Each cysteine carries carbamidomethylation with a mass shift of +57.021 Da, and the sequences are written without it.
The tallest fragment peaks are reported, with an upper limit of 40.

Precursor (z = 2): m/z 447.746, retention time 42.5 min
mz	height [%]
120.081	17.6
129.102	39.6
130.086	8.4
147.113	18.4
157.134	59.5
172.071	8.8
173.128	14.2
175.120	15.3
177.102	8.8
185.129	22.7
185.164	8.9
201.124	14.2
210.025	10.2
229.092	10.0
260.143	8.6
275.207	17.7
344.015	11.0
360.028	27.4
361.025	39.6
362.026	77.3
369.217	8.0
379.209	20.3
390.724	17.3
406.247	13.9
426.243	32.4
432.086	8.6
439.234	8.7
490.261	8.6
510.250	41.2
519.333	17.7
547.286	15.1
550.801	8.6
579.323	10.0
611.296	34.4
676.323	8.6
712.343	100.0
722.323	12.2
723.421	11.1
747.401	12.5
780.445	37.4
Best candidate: [Carbamyl]-AGGFLMKK
Estimated confidence: highly likely, 85%
Mods: carbamylation on the N-terminus
Theoretical neutral mass: 893.4793 Da
Share of listed intensity explained: 26%
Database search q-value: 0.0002
Observed mass: 893.477 Da
Identified fragments: 120.08 = imm F | 129.10 = y1-H2O | 130.09 = y1-NH3 | 147.11 = y1 | 172.07 = b2 | 229.09 = b3 | 275.21 = y2 | 390.72 = y7++ | 406.25 = y3 | 439.23 = p-NH3++ | 519.33 = y4 | 723.42 = y6 | 780.45 = y7

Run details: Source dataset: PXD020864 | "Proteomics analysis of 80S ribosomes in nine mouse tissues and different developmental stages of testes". This one is from Mus musculus. Conditions of this sample: material: kidney; time: adult; extract: 80S ribosome (monosome) proteins. Enzyme used for proteolysis: trypsin. Fragmentation by HCD; spectra measured on Orbitrap Fusion Lumos.